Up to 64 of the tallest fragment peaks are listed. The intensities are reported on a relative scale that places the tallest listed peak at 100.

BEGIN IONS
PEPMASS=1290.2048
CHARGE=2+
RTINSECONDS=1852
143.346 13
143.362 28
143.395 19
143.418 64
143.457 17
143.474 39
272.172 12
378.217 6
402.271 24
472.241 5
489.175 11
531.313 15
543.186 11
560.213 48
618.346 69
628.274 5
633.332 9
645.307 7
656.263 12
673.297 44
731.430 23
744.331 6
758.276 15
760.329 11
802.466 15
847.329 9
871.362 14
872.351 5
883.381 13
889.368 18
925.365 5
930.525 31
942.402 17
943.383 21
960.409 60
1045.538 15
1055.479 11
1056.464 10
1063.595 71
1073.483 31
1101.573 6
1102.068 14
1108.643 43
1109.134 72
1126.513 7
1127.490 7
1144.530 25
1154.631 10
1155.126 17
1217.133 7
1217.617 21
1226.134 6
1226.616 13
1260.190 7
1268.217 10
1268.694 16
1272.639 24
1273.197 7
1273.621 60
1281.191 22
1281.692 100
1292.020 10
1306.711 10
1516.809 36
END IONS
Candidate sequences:
1. YAELRAQLKAEKDYIGLTMLPR, low, 60%
Measured neutral mass: 2578.395 Da
Labelled peaks: y2 (272.172), b5 (633.332), y9 (1063.595), y19^2 (1108.643), b20^2 (1154.631), b20^2 13C (1155.126), prec-18^2 (1281.191), prec-17^2 (1281.692), y11 (1306.711), b13 (1516.809)

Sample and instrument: The sample derives from Akkermansia muciniphila ATCC BAA-835. Sample details: strain: MucT (ATCC BAA-835); material: cells; medium: basal medium; treatment: vehicle control; time: 21 h. Digestion of the proteins employed trypsin. Fragmentation by HCD; spectra measured on Orbitrap Exploris 480.